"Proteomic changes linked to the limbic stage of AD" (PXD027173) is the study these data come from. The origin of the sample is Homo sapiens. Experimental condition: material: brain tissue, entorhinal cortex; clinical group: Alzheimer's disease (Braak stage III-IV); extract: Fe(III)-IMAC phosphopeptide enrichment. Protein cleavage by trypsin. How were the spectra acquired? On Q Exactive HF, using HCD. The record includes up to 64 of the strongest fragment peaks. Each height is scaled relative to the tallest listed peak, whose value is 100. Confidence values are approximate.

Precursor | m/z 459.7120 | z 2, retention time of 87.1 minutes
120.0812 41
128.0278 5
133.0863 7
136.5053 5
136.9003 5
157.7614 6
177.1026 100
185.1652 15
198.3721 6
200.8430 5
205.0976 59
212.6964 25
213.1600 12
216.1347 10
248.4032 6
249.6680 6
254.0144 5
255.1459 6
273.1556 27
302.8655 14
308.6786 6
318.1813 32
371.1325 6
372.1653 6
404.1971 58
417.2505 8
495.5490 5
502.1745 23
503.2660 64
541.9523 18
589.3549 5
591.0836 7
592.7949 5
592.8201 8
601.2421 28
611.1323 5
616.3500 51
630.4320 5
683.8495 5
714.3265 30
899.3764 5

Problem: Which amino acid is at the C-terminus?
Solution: Lysine [K].

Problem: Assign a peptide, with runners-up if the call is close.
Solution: GFLVMGS[Phospho]K
Assignment confidence: firm

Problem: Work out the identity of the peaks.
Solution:
immonium F: 120.08
a(2): 177.10
LV-CO internal: 185.17
b(2): 205.10
LV internal: 213.16
y(2)-H3PO4: 216.13
y(3)-H3PO4: 273.16
y(6)-H3PO4++: 308.68
b(3): 318.18
y(3): 371.13
y(4)-H3PO4: 404.20
b(4): 417.25
y(4): 502.17
y(5)-H3PO4: 503.27
y(5): 601.24
y(6)-H3PO4: 616.35
y(6): 714.33